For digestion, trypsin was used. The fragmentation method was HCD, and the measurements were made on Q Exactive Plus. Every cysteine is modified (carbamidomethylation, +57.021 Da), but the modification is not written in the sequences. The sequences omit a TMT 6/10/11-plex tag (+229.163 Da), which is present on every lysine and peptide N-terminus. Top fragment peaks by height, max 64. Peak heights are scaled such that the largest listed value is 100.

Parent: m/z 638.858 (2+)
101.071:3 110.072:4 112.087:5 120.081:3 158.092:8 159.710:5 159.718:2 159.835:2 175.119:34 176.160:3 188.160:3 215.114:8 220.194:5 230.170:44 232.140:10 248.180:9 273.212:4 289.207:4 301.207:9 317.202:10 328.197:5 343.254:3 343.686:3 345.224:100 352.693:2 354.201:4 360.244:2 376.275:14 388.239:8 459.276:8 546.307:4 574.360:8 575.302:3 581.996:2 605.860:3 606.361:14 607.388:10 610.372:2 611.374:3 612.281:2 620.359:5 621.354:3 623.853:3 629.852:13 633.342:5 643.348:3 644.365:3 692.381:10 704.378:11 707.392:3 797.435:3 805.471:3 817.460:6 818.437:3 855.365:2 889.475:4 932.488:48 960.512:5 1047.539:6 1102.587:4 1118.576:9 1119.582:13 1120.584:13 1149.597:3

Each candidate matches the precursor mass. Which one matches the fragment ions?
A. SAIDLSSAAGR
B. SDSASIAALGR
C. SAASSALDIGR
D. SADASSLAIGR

Answer: C, SAASSALDIGR. Matches among the b and y ions: 7 for A, 7 for B, 15 for C and 9 for D.

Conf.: 0.99
Peak labels: 345.224: y3 | 932.488: b8 | 230.170: whole tag | 175.119: y1 | 629.852: parent-18^2+ | 704.378: b6 | 317.202: b1 | 232.140: y2 | 459.276: b3 | 158.092: y1-17 | 215.114: y2-17 | 388.239: b2 | 817.460: b7 | 633.342: b5 | 960.512: y10 | 328.197: y3-17 | 112.087: Imm-R-17 | 546.307: b4 | 889.475: y9 | 1102.587: b10 | 289.207: a1 | 818.437: y8 | 360.244: a2